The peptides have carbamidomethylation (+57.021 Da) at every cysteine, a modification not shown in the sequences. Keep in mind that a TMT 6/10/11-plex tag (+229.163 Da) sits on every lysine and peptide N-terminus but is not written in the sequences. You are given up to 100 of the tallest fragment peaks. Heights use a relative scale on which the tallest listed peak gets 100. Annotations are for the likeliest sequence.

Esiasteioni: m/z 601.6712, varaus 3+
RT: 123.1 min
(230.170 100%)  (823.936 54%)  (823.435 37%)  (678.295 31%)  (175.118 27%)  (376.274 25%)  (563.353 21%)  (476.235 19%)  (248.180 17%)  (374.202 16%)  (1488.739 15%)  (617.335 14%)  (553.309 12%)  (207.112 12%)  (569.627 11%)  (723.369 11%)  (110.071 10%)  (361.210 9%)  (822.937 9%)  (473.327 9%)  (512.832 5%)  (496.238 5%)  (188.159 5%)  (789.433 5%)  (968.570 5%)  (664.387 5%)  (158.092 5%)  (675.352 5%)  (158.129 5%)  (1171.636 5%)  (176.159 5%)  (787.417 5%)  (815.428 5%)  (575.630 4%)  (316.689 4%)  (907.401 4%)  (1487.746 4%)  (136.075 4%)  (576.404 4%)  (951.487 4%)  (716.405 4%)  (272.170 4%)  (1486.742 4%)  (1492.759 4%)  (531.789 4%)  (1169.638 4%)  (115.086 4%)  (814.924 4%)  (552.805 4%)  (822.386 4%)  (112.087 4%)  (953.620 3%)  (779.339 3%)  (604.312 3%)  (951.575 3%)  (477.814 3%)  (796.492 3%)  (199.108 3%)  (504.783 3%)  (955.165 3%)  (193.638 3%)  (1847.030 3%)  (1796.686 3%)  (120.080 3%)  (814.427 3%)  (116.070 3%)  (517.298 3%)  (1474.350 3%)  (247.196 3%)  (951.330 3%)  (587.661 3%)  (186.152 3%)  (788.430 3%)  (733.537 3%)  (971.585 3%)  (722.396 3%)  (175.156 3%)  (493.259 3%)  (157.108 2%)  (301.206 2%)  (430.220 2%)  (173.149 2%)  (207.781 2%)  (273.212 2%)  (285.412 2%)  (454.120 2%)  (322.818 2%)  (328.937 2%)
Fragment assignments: y1 +K 376.274; y2 +K 733.537; y4 +GY 953.620; y5^2 +A 512.832; y6^2 +T 563.353; y8^2 +SD 664.387; b1 +M 361.210; b2 +D 476.235; b4 +SD 678.295; b5 +T 779.339; b7 +AG 907.401; imm Y 136.075; intact tag 230.170
Proposed sequence: MDSDTAGYKK
Confidence in the match: near certain
Competing matches: none
Chemical formula: C70[13C]12H134N15[15N]3O24S | Calculated mass: 1801.9853 Da | Precursor mass error: +3.6 ppm | Backbone bonds with an ion: 8 of 9 | Residues whose order the peaks leave open: S3-D4

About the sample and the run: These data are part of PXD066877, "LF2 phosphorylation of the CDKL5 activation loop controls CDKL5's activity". The sample was taken from Chlamydomonas reinhardtii. Conditions of this sample: method: TMT 6-plex, Q Exactive Plus. The protease here was trypsin. The data were collected using HCD fragmentation.